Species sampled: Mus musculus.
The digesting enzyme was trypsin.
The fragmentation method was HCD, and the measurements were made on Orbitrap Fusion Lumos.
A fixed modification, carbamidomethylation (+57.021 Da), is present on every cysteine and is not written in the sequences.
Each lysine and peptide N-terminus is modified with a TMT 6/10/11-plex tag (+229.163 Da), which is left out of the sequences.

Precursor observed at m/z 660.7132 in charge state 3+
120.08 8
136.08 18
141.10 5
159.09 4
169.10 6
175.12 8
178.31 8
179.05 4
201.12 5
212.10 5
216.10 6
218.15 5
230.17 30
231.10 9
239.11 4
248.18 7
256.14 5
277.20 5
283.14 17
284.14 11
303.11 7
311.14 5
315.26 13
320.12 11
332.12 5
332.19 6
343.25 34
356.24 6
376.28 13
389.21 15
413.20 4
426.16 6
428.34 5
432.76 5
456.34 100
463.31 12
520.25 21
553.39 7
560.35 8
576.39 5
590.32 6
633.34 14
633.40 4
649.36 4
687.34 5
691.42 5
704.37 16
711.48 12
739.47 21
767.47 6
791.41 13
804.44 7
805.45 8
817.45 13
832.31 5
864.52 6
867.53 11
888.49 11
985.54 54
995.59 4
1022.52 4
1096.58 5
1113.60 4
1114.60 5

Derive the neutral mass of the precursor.
Neutral mass = 3 × (m/z − 1.00728) = 1979.118 Da.

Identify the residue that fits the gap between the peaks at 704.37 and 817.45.
The match is leucine or isoleucine (L/I): gap 113.08, residue mass 113.08.

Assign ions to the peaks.
456.34: b2 | 985.54: y9 | 343.25: b1 | 230.17: cleaved tag | 739.47: b4 | 704.37: y6 | 315.26: a1 | 817.45: y7 | 711.48: a4 | 888.49: y8 | 284.14: internal-PW | 867.53: b5 | 175.12: y1 | 553.39: b3 | 169.10: internal-PA | 216.10: internal-NT | 590.32: y5 | 1114.60: y10 isotope | 687.34: y6-NH3 | 201.12: internal-LS | 1096.58: y10-NH3 | 256.14: internal-PW-CO | 141.10: internal-PA-CO | 428.34: a2 | 1113.60: y10 | 159.09: imm W | 995.59: b6

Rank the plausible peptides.
1) ILPWQQPALNTNLSR [99%]

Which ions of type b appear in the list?
b1, b2, b3, b4, b5 and b6.